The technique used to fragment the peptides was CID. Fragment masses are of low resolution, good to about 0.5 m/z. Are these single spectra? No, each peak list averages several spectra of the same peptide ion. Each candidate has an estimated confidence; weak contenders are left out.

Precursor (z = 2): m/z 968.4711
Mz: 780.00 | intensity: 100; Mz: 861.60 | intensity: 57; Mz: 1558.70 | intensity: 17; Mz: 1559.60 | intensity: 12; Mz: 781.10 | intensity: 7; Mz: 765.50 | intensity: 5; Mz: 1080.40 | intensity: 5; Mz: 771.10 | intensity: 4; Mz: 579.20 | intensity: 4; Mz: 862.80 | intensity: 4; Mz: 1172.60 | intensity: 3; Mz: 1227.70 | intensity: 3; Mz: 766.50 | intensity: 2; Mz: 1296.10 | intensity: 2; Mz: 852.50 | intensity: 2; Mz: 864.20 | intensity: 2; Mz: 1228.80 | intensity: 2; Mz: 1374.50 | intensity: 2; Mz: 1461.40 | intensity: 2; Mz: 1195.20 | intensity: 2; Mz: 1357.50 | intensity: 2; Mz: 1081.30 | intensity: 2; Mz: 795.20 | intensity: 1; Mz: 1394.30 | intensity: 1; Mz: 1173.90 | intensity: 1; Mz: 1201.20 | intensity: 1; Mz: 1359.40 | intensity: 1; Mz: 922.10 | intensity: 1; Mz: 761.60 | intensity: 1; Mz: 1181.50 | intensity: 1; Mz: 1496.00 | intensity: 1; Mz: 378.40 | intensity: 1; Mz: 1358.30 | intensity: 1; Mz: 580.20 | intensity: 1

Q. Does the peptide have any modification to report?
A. Yes: oxidation on M7.

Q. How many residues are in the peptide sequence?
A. Length: 15 residues.

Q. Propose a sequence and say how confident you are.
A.
1. TLYPSFM(+15.99)ESVWWVFK, probability 99%

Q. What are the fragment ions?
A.
y4: 579.20
y5: 765.50
y6: 864.20
y8: 1080.40
y9: 1227.70
y12: 1558.70
y12 2+: 780.00
y13 2+: 861.60
y13-H2O 2+: 852.50
y4 isotope: 580.20
y5 isotope: 766.50
y8 isotope: 1081.30
y9 isotope: 1228.80
y12 isotope: 1559.60

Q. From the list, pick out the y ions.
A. y4, y5, y6, y8, y9, y12 and y13.

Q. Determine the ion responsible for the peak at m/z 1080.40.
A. m/z 1080.40 is y8: the last 8 residues (ESVWWVFK), charge 1+.

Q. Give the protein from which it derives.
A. Isoleucine--tRNA ligase, cytoplasmic (irs1, O13651), residues 144 to 158.